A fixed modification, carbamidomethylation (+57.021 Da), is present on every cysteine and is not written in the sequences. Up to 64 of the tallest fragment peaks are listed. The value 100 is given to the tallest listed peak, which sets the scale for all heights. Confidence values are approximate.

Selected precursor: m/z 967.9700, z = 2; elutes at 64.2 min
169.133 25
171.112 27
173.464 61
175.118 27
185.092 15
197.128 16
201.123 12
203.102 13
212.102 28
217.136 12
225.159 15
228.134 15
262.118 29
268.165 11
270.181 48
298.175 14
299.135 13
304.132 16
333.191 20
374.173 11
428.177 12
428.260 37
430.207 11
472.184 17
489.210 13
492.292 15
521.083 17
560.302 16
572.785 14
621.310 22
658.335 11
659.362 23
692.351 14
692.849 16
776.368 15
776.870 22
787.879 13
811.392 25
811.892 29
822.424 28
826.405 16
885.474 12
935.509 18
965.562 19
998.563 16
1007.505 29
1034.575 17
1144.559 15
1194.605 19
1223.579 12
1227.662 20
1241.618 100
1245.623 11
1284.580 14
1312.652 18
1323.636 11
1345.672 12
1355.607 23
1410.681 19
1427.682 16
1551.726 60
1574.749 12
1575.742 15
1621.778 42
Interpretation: GFGVFDAPHNCAAVFGLR (99%)
Chemical formula: C88H127N25O23S
Calculated monoisotopic mass: 1933.9257 Da
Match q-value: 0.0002
Precursor neutral mass: 1933.925 Da
Residues whose order the peaks leave open: G1-G3, N10-V14, F15-L17
Marked peaks:
| m/z | ion |
|---|---|
| 175.118 | y1+ |
| 492.292 | y4+ |
| 1007.505 | y9+ |
| 1144.559 | y10+ |
| 572.785 | y10++ |
| 1241.618 | y11+ |
| 621.310 | y11++ |
| 1312.652 | y12+ |
| 1427.682 | y13+ |
| 1574.749 | y14+ |
| 787.879 | y14++ |
| 262.118 | b3+ |
| 1575.742 | y14+ 13C |

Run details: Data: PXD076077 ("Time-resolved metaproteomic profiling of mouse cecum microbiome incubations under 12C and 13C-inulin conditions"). Proteolysis was carried out with trypsin. Note that the data were acquired on Orbitrap Fusion with HCD fragmentation.